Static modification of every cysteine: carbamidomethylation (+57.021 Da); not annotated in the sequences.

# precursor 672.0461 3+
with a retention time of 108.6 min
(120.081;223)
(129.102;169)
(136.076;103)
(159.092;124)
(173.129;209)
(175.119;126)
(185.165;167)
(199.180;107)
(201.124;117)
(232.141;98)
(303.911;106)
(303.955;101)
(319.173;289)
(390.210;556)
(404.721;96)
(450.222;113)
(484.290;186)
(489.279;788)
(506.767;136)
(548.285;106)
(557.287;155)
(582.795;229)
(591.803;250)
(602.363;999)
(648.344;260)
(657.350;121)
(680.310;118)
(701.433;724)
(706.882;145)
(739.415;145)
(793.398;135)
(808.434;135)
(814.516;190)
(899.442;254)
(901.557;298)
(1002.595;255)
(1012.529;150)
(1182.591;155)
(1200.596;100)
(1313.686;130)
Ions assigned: y1 (175.119); y2 (232.141); y3 (319.173); y4 (390.210); y5 (489.279); y6 (602.363); y7 (701.433); y8 (814.516); y9 (901.557); y10 (1002.595); b4 (484.290); b7 (739.415); b8 (899.442); b8²⁺ (450.222); b9 (1012.529); b9²⁺ (506.767); b10²⁺ (557.287); b11 (1200.596); b12 (1313.686); b12²⁺ (657.350); b13²⁺ (706.882); b10-H2O²⁺ (548.285); b11-H2O (1182.591); b11-H2O²⁺ (591.803); b12-H2O²⁺ (648.344); int(SL-CO) (173.129); int(SL) (201.124)
Suggested sequence: VRLDPTGCLTSLVLVASGR
Certainty: firm, 99%
Modifications: only the fixed ones
Formula: C86H152N26O27S
Calculated monoisotopic mass: 2013.1041 Da
Mass error: +6.1 ppm
Intensity explained: 80%
Cleavages seen: 13 of 18
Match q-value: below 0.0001
From protein: Alpha-mannosidase 2C1 (Man2c1, Q91W89)
Observed mass: 2013.116 Da
Order not fixed by the main ion series: V1-D4, P5-G7

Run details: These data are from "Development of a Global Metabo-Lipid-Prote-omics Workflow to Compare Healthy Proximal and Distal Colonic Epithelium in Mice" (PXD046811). Taxonomy: Mus musculus. Sample conditions: genotype: wild type; health: healthy. The sample was digested using trypsin. Spectra were recorded on Q Exactive HF-X using HCD fragmentation.